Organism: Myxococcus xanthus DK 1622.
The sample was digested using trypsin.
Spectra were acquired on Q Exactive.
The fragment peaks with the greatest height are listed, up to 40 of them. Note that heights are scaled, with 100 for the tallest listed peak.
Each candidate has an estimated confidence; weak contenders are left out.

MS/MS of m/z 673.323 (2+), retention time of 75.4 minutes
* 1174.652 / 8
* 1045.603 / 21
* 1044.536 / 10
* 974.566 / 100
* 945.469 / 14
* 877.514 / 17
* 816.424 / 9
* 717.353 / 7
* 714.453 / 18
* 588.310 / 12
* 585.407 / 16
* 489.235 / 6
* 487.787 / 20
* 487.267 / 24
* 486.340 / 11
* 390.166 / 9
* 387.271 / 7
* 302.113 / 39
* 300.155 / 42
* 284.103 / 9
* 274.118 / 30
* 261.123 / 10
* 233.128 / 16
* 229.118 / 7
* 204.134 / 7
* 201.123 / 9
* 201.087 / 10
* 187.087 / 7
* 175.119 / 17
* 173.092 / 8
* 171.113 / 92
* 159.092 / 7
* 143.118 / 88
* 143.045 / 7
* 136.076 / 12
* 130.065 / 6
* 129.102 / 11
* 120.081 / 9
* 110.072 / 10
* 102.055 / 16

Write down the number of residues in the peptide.
11 residues long.

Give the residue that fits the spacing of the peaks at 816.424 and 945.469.
Delta = 129.045; match: glutamate (E) (residue mass 129.043).

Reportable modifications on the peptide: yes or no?
Nope.

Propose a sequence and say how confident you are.
DWVEVETPWGK
How sure: high
Other candidates: -

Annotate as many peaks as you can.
[(102.055, "Imm-E"), (129.102, "y1-H2O"), (159.092, "Imm-W"), (204.134, "y2"), (274.118, "a2"), (284.103, "b2-H2O"), (302.113, "b2"), (487.267, "y4"), (588.310, "y5"), (717.353, "y6"), (816.424, "y7"), (945.469, "y8"), (1044.536, "y9")]
Likely interfering peptide: GLEAPYEVVVLR, charge 2, m/z 672.88; its peaks: b2 171.113, y1 175.119, b3 300.155, y3 387.271, y4 486.340, y5 585.407, y6 714.453, y7 877.514, y8 974.566, y9 1045.603, y10 1174.652